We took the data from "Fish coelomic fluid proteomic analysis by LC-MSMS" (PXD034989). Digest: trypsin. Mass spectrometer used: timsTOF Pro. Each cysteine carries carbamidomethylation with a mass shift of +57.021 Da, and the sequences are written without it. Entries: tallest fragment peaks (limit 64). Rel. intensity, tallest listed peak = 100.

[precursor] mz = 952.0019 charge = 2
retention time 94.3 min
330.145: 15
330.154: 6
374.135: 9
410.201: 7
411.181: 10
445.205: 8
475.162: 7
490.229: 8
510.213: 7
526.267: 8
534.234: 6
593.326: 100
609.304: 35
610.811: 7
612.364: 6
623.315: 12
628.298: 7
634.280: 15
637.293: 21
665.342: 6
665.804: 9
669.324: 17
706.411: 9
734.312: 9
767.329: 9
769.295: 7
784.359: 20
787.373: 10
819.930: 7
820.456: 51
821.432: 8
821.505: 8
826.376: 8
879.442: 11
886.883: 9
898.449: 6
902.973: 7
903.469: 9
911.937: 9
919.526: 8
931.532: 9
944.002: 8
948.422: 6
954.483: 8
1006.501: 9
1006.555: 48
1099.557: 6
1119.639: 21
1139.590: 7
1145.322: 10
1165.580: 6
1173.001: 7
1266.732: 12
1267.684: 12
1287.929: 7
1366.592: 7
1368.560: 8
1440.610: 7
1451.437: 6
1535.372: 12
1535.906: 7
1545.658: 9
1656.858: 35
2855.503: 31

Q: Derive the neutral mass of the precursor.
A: (m/z − 1.00728) × 2 = 1901.989 Da.

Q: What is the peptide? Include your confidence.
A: VFQDFFLSVNLPYSVK (confidence 0.99)

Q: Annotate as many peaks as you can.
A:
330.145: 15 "none"
330.154: 6 "none"
374.135: 9 "none"
410.201: 7 "none"
411.181: 10 "none"
445.205: 8 "none"
475.162: 7 "none"
490.229: 8 "b4"
510.213: 7 "none"
526.267: 8 "none"
534.234: 6 "none"
593.326: 100 "y5"
609.304: 35 "a5"
610.811: 7 "none"
612.364: 6 "none"
623.315: 12 "none"
628.298: 7 "none"
634.280: 15 "none"
637.293: 21 "b5"
665.342: 6 "none"
665.804: 9 "none"
669.324: 17 "none"
706.411: 9 "y6"
734.312: 9 "none"
767.329: 9 "none"
769.295: 7 "none"
784.359: 20 "b6"
787.373: 10 "none"
819.930: 7 "y14-H2O++"
820.456: 51 "y7"
821.432: 8 "none"
821.505: 8 "none"
826.376: 8 "none"
879.442: 11 "b7-H2O"
886.883: 9 "none"
898.449: 6 "none"
902.973: 7 "none"
903.469: 9 "none"
911.937: 9 "none"
919.526: 8 "y8"
931.532: 9 "none"
944.002: 8 "none"
948.422: 6 "none"
954.483: 8 "none"
1006.501: 9 "none"
1006.555: 48 "y9"
1099.557: 6 "none"
1119.639: 21 "y10"
1139.590: 7 "none"
1145.322: 10 "none"
1165.580: 6 "none"
1173.001: 7 "none"
1266.732: 12 "none"
1267.684: 12 "none"
1287.929: 7 "none"
1366.592: 7 "none"
1368.560: 8 "none"
1440.610: 7 "none"
1451.437: 6 "none"
1535.372: 12 "none"
1535.906: 7 "none"
1545.658: 9 "none"
1656.858: 35 "y14"
2855.503: 31 "none"

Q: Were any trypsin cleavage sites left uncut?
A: The peptide contains none.

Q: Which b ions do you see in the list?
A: b4, b5 and b6.

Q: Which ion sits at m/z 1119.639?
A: m/z 1119.639 is assigned as y10, that is, the last 10 residues (LSVNLPYSVK), charge 1+.